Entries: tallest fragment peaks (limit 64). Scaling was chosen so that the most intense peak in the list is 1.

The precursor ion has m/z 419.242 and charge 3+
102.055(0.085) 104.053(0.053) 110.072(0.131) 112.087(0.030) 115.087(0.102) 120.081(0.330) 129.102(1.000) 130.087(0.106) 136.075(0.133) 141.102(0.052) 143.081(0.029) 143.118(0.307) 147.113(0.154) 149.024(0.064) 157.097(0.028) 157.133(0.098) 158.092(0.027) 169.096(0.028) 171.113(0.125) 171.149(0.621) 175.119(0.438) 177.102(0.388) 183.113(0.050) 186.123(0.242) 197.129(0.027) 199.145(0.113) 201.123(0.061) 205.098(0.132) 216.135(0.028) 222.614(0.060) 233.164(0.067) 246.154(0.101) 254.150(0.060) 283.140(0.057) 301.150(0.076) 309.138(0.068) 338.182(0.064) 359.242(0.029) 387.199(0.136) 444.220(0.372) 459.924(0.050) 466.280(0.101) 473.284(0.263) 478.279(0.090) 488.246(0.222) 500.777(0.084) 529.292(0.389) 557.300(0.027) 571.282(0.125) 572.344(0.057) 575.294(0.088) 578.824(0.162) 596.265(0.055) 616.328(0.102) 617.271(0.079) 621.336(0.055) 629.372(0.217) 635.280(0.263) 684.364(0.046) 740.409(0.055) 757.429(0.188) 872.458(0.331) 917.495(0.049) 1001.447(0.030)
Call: VVGKDQGVNLAR
Conf.: 0.99
Calculated mass: 1254.7044 Da | Bonds covered: 11 of 11 | Protein: small monomeric GTPase (100117170, A0A7M7J3L5) | Location: 125-136 | Protein's organism: Nasonia vitripennis | Precursor neutral mass: 1254.704 Da | Order taken from the database: none
Labelled peaks: 112.087 -> immonium R-NH3, 158.092 -> y1-NH3, 171.149 -> a2, 175.119 -> y1, 199.145 -> b2, 246.154 -> y2, 301.150 -> int. GKD, 359.242 -> y3, 473.284 -> y4, 500.777 -> y9^2, 529.292 -> y10^2, 572.344 -> y5, 578.824 -> y11^2, 629.372 -> y6, 684.364 -> b7, 740.409 -> y7-NH3, 757.429 -> y7, 872.458 -> y8

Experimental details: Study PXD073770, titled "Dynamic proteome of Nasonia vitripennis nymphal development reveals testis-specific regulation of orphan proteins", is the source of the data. Sample origin: Nasonia vitripennis. Cleaved with trypsin. The instrument was Q Exactive HF.